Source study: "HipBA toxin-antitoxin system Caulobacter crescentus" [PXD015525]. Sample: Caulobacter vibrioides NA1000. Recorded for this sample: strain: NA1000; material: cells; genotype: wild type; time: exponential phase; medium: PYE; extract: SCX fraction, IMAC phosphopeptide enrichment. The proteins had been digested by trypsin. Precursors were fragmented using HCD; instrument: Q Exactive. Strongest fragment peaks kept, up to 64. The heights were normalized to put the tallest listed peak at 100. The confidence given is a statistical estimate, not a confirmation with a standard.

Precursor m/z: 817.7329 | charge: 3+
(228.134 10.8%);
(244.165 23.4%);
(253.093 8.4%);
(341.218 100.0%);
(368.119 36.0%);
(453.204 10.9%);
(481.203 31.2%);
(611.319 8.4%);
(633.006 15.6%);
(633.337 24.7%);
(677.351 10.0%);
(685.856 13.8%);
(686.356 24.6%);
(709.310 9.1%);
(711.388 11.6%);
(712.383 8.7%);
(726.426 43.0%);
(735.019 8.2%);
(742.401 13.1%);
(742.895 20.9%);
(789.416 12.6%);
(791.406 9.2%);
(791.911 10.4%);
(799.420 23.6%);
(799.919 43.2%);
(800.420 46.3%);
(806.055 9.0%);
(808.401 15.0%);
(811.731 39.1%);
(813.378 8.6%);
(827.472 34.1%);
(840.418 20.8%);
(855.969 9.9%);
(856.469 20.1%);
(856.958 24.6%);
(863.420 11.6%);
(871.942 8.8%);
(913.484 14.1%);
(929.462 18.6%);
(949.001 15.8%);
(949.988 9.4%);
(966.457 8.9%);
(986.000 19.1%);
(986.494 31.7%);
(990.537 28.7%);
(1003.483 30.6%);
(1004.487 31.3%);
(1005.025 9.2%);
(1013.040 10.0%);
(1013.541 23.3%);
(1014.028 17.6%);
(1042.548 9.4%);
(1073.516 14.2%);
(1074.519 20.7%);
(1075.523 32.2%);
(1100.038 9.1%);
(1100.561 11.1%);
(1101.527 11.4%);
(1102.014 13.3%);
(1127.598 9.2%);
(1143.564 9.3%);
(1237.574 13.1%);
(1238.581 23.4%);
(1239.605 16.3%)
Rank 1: [+27.9949]-HSDIIDQKTEEHYTPLNNIR (moderate)
Observed mass: 2450.177 Da
Fragment annotation: 726.426: y6, 827.472: y7, 990.537: y8, 1127.598: y9, 871.942: y14 2+, 929.462: y15 2+, 986.000: y16 2+, 1042.548: y17 2+, 1143.564: y19 2+, 253.093: b2, 368.119: b3, 481.203: b4, 709.310: b6, 1239.605: y10-NH3, 863.420: y14-NH3 2+, 811.731: prec-H2O 3+, 986.494: y16 2+ iso1